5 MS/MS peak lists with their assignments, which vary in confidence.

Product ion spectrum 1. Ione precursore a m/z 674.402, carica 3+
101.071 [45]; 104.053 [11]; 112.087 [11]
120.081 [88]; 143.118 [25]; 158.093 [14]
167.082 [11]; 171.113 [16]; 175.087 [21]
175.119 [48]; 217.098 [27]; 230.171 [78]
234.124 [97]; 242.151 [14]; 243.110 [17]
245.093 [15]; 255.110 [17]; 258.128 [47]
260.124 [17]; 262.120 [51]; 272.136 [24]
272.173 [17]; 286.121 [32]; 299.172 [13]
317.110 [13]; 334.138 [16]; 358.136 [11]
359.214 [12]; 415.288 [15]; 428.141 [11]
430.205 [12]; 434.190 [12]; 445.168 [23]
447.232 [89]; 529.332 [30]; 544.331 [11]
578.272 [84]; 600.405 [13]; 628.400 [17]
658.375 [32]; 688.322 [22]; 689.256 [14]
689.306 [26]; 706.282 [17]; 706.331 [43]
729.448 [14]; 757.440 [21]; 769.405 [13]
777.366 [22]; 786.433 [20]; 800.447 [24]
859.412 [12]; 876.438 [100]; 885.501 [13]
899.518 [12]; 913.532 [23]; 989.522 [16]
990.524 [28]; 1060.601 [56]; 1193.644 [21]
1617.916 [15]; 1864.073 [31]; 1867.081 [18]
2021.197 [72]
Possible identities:
- [TMT6plex]-EMTADVIELK[TMT6plex]GK[TMT6plex] (likely)
- [TMT6plex]-EMTDAVIELK[TMT6plex]GK[TMT6plex] (long shot)
Peak assignments, taking the likeliest candidate:
101.071 [45] n/a; 104.053 [11] immonium M; 112.087 [11] n/a
120.081 [88] n/a; 143.118 [25] n/a; 158.093 [14] n/a
167.082 [11] n/a; 171.113 [16] n/a; 175.087 [21] n/a
175.119 [48] n/a; 217.098 [27] n/a; 230.171 [78] tag ion
234.124 [97] n/a; 242.151 [14] n/a; 243.110 [17] n/a
245.093 [15] n/a; 255.110 [17] n/a; 258.128 [47] n/a
260.124 [17] n/a; 262.120 [51] n/a; 272.136 [24] n/a
272.173 [17] n/a; 286.121 [32] n/a; 299.172 [13] n/a
317.110 [13] n/a; 334.138 [16] n/a; 358.136 [11] n/a
359.214 [12] b1; 415.288 [15] y2-H2O; 428.141 [11] n/a
430.205 [12] n/a; 434.190 [12] n/a; 445.168 [23] n/a
447.232 [89] n/a; 529.332 [30] n/a; 544.331 [11] n/a
578.272 [84] n/a; 600.405 [13] n/a; 628.400 [17] n/a
658.375 [32] n/a; 688.322 [22] n/a; 689.256 [14] n/a
689.306 [26] n/a; 706.282 [17] n/a; 706.331 [43] n/a
729.448 [14] n/a; 757.440 [21] n/a; 769.405 [13] n/a
777.366 [22] b5; 786.433 [20] b10-NH3^2; 800.447 [24] n/a
859.412 [12] n/a; 876.438 [100] b6; 885.501 [13] n/a
899.518 [12] n/a; 913.532 [23] n/a; 989.522 [16] b7
990.524 [28] n/a; 1060.601 [56] n/a; 1193.644 [21] n/a
1617.916 [15] n/a; 1864.073 [31] n/a; 1867.081 [18] n/a
2021.197 [72] parent

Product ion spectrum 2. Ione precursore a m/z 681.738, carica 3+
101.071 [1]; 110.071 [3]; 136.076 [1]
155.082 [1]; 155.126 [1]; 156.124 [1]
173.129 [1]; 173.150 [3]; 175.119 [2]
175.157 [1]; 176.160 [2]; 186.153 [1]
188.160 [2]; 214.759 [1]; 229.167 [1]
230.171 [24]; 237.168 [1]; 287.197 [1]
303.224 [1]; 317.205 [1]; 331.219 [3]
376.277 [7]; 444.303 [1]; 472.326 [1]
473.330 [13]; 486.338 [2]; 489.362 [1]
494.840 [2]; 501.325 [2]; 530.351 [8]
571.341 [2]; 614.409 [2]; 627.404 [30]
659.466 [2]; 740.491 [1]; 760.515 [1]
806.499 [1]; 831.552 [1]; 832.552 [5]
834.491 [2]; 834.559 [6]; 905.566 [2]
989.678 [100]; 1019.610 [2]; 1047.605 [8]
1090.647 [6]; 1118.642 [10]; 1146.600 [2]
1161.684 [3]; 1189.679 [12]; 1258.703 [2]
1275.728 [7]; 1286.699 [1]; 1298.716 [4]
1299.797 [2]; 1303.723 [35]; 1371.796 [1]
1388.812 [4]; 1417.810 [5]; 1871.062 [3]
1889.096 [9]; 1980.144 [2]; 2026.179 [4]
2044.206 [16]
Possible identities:
- [TMT6plex]-SC[Carbamidomethyl]K[TMT6plex]VNAANLPGPK[TMT6plex] (near certain)
Theoretical neutral mass: 2042.1915 Da
Peak assignments:
101.071 [1] n/a; 110.071 [3] n/a; 136.076 [1] n/a
155.082 [1] n/a; 155.126 [1] n/a; 156.124 [1] n/a
173.129 [1] n/a; 173.150 [3] n/a; 175.119 [2] n/a
175.157 [1] n/a; 176.160 [2] n/a; 186.153 [1] n/a
188.160 [2] n/a; 214.759 [1] n/a; 229.167 [1] n/a
230.171 [24] tag ion; 237.168 [1] y2^2; 287.197 [1] n/a
303.224 [1] n/a; 317.205 [1] b1; 331.219 [3] n/a
376.277 [7] y1; 444.303 [1] n/a; 472.326 [1] n/a
473.330 [13] y2; 486.338 [2] n/a; 489.362 [1] n/a
494.840 [2] n/a; 501.325 [2] n/a; 530.351 [8] y3
571.341 [2] n/a; 614.409 [2] n/a; 627.404 [30] y4
659.466 [2] n/a; 740.491 [1] y5; 760.515 [1] n/a
806.499 [1] a3; 831.552 [1] n/a; 832.552 [5] n/a
834.491 [2] b3; 834.559 [6] n/a; 905.566 [2] n/a
989.678 [100] n/a; 1019.610 [2] a5; 1047.605 [8] b5
1090.647 [6] a6; 1118.642 [10] b6; 1146.600 [2] n/a
1161.684 [3] a7; 1189.679 [12] b7; 1258.703 [2] n/a
1275.728 [7] a8; 1286.699 [1] b8-NH3; 1298.716 [4] n/a
1299.797 [2] n/a; 1303.723 [35] b8; 1371.796 [1] n/a
1388.812 [4] n/a; 1417.810 [5] n/a; 1871.062 [3] n/a
1889.096 [9] n/a; 1980.144 [2] n/a; 2026.179 [4] n/a
2044.206 [16] n/a

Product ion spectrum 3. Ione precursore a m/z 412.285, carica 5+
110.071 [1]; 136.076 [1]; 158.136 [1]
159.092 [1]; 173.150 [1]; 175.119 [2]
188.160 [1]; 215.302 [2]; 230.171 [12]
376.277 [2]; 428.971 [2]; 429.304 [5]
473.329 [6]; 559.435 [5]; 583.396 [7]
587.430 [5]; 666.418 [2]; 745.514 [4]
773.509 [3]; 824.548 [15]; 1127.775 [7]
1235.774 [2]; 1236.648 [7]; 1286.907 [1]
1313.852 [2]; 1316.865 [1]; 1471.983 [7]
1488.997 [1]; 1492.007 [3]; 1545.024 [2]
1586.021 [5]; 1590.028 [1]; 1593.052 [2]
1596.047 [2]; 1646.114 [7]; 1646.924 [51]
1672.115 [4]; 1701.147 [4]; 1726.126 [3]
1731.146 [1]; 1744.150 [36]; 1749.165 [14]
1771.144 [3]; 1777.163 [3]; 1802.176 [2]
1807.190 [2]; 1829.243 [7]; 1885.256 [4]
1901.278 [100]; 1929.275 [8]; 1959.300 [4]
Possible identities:
- [TMT6plex]-K[TMT6plex]WPK[TMT6plex]K[TMT6plex]PK[TMT6plex] (very likely)
Theoretical neutral mass: 2056.3899 Da
Peak assignments:
110.071 [1] n/a; 136.076 [1] n/a; 158.136 [1] n/a
159.092 [1] immonium W; 173.150 [1] n/a; 175.119 [2] n/a
188.160 [1] n/a; 215.302 [2] n/a; 230.171 [12] tag ion
376.277 [2] y1; 428.971 [2] y5^3; 429.304 [5] n/a
473.329 [6] y2; 559.435 [5] a1; 583.396 [7] n/a
587.430 [5] b1; 666.418 [2] n/a; 745.514 [4] a2
773.509 [3] b2; 824.548 [15] n/a; 1127.775 [7] n/a
1235.774 [2] n/a; 1236.648 [7] n/a; 1286.907 [1] n/a
1313.852 [2] n/a; 1316.865 [1] n/a; 1471.983 [7] n/a
1488.997 [1] n/a; 1492.007 [3] n/a; 1545.024 [2] n/a
1586.021 [5] n/a; 1590.028 [1] n/a; 1593.052 [2] n/a
1596.047 [2] n/a; 1646.114 [7] n/a; 1646.924 [51] n/a
1672.115 [4] n/a; 1701.147 [4] n/a; 1726.126 [3] n/a
1731.146 [1] n/a; 1744.150 [36] n/a; 1749.165 [14] n/a
1771.144 [3] n/a; 1777.163 [3] n/a; 1802.176 [2] n/a
1807.190 [2] n/a; 1829.243 [7] n/a; 1885.256 [4] n/a
1901.278 [100] n/a; 1929.275 [8] n/a; 1959.300 [4] n/a

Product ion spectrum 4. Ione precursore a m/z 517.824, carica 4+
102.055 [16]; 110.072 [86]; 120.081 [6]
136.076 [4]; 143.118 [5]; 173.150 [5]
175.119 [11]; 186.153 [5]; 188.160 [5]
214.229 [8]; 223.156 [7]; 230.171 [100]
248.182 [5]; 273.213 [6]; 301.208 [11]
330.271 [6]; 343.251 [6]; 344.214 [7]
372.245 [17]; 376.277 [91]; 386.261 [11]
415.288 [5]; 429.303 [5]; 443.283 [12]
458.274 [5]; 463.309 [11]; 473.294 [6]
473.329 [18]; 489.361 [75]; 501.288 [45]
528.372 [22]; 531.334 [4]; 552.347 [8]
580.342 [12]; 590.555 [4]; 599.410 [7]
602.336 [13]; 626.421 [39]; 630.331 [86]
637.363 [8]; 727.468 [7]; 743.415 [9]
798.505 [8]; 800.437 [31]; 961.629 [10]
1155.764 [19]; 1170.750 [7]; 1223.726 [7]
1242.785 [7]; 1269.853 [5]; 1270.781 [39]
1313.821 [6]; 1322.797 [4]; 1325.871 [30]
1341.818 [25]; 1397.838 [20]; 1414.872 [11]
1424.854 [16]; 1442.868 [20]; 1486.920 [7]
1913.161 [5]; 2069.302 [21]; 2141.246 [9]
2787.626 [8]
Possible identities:
- [TMT6plex]-AAEEIGIK[TMT6plex]ATHIK[TMT6plex] (near certain)
Theoretical neutral mass: 2067.2661 Da
Peak assignments:
102.055 [16] immonium E; 110.072 [86] immonium H; 120.081 [6] n/a
136.076 [4] n/a; 143.118 [5] n/a; 173.150 [5] n/a
175.119 [11] n/a; 186.153 [5] n/a; 188.160 [5] n/a
214.229 [8] n/a; 223.156 [7] n/a; 230.171 [100] tag ion
248.182 [5] n/a; 273.213 [6] a1; 301.208 [11] b1
330.271 [6] n/a; 343.251 [6] n/a; 344.214 [7] n/a
372.245 [17] b2; 376.277 [91] y1; 386.261 [11] n/a
415.288 [5] n/a; 429.303 [5] internal K[TMT6plex]A; 443.283 [12] n/a
458.274 [5] n/a; 463.309 [11] n/a; 473.294 [6] a3
473.329 [18] n/a; 489.361 [75] y2; 501.288 [45] b3
528.372 [22] internal GIK[TMT6plex]; 531.334 [4] n/a; 552.347 [8] n/a
580.342 [12] n/a; 590.555 [4] n/a; 599.410 [7] internal GIK[TMT6plex]A
602.336 [13] a4; 626.421 [39] y3; 630.331 [86] b4
637.363 [8] n/a; 727.468 [7] y4; 743.415 [9] b5
798.505 [8] y5; 800.437 [31] b6; 961.629 [10] n/a
1155.764 [19] y6; 1170.750 [7] n/a; 1223.726 [7] n/a
1242.785 [7] a8; 1269.853 [5] n/a; 1270.781 [39] b8
1313.821 [6] a9; 1322.797 [4] n/a; 1325.871 [30] y8
1341.818 [25] b9; 1397.838 [20] n/a; 1414.872 [11] a10
1424.854 [16] b10-H2O; 1442.868 [20] b10; 1486.920 [7] n/a
1913.161 [5] n/a; 2069.302 [21] n/a; 2141.246 [9] n/a
2787.626 [8] n/a

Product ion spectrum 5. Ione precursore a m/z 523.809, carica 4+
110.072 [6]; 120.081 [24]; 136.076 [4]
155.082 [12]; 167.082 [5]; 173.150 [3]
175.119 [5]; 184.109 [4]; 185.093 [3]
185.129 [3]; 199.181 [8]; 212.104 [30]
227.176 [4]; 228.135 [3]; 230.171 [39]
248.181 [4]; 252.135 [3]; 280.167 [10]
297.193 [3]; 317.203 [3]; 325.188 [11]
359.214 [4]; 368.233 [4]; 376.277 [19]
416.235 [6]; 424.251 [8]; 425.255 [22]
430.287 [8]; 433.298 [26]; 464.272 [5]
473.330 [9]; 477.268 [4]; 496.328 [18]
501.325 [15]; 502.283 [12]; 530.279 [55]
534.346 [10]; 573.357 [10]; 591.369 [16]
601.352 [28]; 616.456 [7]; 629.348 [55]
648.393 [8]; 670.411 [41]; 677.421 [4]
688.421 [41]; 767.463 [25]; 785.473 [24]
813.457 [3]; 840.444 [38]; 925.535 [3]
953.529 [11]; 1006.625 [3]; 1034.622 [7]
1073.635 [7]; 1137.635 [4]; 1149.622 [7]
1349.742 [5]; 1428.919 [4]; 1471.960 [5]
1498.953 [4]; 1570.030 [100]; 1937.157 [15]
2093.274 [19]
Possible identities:
- [TMT6plex]-EGNVPNIIIAGPPGTGK[TMT6plex] (near certain)
Theoretical neutral mass: 2091.2094 Da
Peak assignments:
110.072 [6] n/a; 120.081 [24] n/a; 136.076 [4] n/a
155.082 [12] internal GP; 167.082 [5] n/a; 173.150 [3] n/a
175.119 [5] n/a; 184.109 [4] internal PN-CO; 185.093 [3] n/a
185.129 [3] internal IA; 199.181 [8] internal II-CO; 212.104 [30] internal PN
227.176 [4] internal II; 228.135 [3] internal NI; 230.171 [39] tag ion
248.181 [4] n/a; 252.135 [3] internal GPP; 280.167 [10] n/a
297.193 [3] n/a; 317.203 [3] n/a; 325.188 [11] internal PNI
359.214 [4] b1; 368.233 [4] n/a; 376.277 [19] y1
416.235 [6] b2; 424.251 [8] n/a; 425.255 [22] n/a
430.287 [8] n/a; 433.298 [26] y2; 464.272 [5] n/a
473.330 [9] n/a; 477.268 [4] n/a; 496.328 [18] n/a
501.325 [15] n/a; 502.283 [12] a3; 530.279 [55] b3
534.346 [10] y3; 573.357 [10] y4-H2O; 591.369 [16] y4
601.352 [28] a4; 616.456 [7] n/a; 629.348 [55] b4
648.393 [8] n/a; 670.411 [41] y5-H2O; 677.421 [4] n/a
688.421 [41] y5; 767.463 [25] y6-H2O; 785.473 [24] y6
813.457 [3] n/a; 840.444 [38] b6; 925.535 [3] a7
953.529 [11] b7; 1006.625 [3] n/a; 1034.622 [7] n/a
1073.635 [7] n/a; 1137.635 [4] n/a; 1149.622 [7] n/a
1349.742 [5] n/a; 1428.919 [4] n/a; 1471.960 [5] n/a
1498.953 [4] n/a; 1570.030 [100] n/a; 1937.157 [15] n/a
2093.274 [19] n/a

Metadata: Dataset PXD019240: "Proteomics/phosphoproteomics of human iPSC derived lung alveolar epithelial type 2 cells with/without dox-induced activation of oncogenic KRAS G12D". This sample is of Homo sapiens origin. Digestion of the proteins employed trypsin. What were the spectra measured on? Q Exactive HF-X. Multiply charged fragments may be listed at their singly charged m/z, since the data were charge-deconvoluted.